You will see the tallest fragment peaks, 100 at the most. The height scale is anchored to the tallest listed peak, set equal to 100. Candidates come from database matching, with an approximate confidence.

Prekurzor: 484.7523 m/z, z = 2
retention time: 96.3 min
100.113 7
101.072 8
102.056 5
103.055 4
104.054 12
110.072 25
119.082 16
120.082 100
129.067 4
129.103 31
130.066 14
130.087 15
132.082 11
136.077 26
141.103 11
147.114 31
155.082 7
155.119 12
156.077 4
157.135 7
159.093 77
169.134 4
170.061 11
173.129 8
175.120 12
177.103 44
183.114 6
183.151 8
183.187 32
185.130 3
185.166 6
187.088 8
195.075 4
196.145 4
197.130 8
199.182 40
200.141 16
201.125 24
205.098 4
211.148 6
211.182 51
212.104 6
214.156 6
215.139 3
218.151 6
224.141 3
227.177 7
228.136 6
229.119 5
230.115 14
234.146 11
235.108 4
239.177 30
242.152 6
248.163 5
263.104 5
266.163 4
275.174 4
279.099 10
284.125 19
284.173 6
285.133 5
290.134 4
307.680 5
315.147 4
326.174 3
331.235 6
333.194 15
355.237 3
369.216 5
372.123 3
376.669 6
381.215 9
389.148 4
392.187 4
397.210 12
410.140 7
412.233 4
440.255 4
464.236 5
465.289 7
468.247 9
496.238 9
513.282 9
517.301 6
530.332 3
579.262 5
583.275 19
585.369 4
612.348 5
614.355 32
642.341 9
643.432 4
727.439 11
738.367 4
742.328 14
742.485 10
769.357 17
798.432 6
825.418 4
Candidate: LIYDMWK
Confidence: 98%
Chemical formula: C47H69N9O11S
Theoretical neutral mass: 967.4837 Da
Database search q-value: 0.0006
Protein match: HotDog ACOT-type domain-containing protein (CAALFM_C404160WA, Q5A5V8)
Neutral mass: 967.490 Da
Residues the ladder does not order: none
Assigned peaks:
- 104.054: Imm-M
- 129.103: y1-H2O+
- 130.087: y1-NH3+
- 136.077: Imm-Y
- 147.114: y1+
- 159.093: Imm-W
- 199.182: a2+
- 227.177: b2+
- 290.134: y4++
- 333.194: y2+
- 392.187: int(IYD)
- 410.140: int(YDM)
- 464.236: y3+
- 579.262: y4+
- 742.328: y5+

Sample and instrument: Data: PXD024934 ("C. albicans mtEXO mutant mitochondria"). Sample: Candida albicans. The sample: material: isolated mitochondria; extract: FASP trypsin digest. The sample was digested using trypsin. Run on LTQ Orbitrap Elite, fragmented with HCD.